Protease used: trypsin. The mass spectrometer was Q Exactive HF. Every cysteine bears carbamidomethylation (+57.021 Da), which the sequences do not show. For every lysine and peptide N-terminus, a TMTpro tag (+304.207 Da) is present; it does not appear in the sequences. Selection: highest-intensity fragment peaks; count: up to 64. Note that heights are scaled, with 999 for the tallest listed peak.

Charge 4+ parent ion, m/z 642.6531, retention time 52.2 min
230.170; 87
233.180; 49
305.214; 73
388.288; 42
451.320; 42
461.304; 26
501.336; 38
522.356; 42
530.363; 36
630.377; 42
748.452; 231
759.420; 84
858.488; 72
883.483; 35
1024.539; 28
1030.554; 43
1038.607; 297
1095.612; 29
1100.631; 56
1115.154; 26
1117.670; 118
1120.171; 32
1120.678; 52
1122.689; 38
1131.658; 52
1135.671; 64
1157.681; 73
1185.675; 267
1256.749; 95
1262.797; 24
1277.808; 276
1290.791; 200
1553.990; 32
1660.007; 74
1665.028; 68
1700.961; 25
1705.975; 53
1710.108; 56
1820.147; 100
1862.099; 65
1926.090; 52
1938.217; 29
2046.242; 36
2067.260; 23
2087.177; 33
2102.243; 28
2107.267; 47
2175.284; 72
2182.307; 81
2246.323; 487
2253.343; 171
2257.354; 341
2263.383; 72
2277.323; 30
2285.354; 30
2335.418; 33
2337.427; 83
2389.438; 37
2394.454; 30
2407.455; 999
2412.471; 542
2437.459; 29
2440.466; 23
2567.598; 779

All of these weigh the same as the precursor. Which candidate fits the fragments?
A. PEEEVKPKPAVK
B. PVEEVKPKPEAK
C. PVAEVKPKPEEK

Option B. How many b and y ions does each candidate match? 1 for A, 14 for B and 3 for C.

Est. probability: 99%
Labelled peaks:
451.320,y1
522.356,y2
748.452,y4
1277.808,y6
1710.108,y7
1938.217,y9
2067.260,y10
501.336,b2
630.377,b3
759.420,b4
858.488,b5
1290.791,b6
1820.147,b8
2046.242,b10
1262.797,a6
2567.598,p
305.214,intact tag